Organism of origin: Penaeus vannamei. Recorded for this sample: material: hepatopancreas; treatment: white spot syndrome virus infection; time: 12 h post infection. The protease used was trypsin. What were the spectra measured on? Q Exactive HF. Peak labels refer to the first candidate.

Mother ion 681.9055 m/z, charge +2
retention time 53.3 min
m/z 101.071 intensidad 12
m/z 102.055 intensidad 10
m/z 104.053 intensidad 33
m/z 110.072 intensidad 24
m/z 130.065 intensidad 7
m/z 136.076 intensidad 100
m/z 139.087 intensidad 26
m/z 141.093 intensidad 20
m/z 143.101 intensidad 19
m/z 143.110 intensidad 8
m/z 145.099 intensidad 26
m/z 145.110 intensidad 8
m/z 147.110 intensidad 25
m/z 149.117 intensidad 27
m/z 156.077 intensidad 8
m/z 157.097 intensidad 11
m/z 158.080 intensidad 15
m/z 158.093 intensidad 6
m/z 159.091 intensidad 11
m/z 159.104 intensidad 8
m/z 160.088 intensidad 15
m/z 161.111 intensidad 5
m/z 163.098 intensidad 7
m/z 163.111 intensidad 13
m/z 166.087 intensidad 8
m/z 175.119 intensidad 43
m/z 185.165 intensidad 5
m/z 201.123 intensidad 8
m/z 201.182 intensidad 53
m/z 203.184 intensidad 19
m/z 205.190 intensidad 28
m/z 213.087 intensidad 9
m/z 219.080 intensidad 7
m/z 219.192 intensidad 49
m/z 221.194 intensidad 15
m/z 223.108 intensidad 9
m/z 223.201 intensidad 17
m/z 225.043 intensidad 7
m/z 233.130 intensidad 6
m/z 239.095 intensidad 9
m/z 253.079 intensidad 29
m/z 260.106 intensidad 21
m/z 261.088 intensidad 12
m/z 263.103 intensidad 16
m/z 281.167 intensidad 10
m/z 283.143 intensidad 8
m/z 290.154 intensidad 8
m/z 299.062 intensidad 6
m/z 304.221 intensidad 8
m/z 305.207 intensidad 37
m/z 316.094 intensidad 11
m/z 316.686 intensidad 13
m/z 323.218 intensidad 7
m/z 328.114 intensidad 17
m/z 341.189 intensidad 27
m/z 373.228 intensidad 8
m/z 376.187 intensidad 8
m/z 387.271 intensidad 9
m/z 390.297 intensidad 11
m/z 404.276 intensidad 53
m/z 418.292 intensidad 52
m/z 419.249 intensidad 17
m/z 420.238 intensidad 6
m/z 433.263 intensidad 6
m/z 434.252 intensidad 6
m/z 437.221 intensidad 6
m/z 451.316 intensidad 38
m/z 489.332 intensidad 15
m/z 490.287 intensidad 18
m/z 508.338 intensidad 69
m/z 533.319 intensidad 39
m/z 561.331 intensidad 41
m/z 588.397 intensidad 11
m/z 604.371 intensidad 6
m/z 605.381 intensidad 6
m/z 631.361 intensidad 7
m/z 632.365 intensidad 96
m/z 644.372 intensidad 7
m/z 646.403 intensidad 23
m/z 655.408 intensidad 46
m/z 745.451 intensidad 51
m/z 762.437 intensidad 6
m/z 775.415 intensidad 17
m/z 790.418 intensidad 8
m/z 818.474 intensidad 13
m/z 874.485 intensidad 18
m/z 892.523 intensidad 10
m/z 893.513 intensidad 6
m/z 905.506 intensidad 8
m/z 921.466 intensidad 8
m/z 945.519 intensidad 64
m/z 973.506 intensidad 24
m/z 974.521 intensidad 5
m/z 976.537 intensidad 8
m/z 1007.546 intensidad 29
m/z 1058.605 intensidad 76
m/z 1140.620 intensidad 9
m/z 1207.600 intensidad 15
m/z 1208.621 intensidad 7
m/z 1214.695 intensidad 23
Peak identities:
175.119	y1 +R
387.271	y3 +LV
644.372	y5 +QE
775.415	y6 +M
874.485	y7 +V
945.519	y8 +A
418.292	b1 +(+304.21)-I
489.332	b2 +A
588.397	b3 +V
976.537	b6 +MQE
158.093	y1-NH3
390.297	a1
101.071	immonium Q
102.055	immonium E
104.053	immonium M
Sequence: (+304.21)-IAVMQELVR 0.75 / something else 0.25
Neutral mass: 1361.796 Da